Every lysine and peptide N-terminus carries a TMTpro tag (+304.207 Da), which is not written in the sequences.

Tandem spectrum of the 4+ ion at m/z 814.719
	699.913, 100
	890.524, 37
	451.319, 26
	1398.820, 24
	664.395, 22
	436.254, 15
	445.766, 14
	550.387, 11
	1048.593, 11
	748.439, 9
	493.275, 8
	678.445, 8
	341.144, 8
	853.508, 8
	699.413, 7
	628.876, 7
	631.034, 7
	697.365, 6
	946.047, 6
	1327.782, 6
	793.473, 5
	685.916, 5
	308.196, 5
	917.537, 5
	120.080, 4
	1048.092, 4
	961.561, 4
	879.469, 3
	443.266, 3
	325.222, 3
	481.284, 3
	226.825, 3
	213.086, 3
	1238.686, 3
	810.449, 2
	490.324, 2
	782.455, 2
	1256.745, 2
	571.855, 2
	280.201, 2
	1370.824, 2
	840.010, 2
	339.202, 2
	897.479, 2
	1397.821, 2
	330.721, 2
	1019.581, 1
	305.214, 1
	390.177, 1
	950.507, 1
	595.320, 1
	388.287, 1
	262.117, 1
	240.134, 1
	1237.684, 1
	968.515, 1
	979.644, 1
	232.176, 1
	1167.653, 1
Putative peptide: LKEYNAAPPLQGFGISAPDQVK
Match confidence: 99%
Mods: only the fixed ones
Theoretical neutral mass: 3254.8485 Da
Bond coverage: 18 of 21
Observed mass: 3254.847 Da
Residues whose order the peaks leave open: L1-E3, P9-L10
Fragment ions:
120.080,Imm-F
213.086,internal PD
240.134,internal AAP
262.117,internal GFG
305.214,tag ion
308.196,internal PPL
339.202,internal PLQ
341.144,internal PDQ
390.177,internal QGFG
436.254,internal PPLQ
445.766,y5^2
451.319,y1
481.284,y6^2
490.324,b3^2
493.275,internal PPLQG
550.387,y2
571.855,b4^2
628.876,b5^2
664.395,b6^2
678.445,y3
699.913,b7^2
748.439,b8^2
793.473,y4
853.508,b10^2
890.524,y5
917.537,b11^2
946.047,b12^2
961.561,y6
979.644,b3
1019.581,b13^2
1048.092,b14^2
1048.593,y7
1256.745,b5
1327.782,b6
1370.824,a7
1398.820,b7

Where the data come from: Enzymatic digestion was performed using trypsin. Data acquired on Orbitrap Fusion Lumos.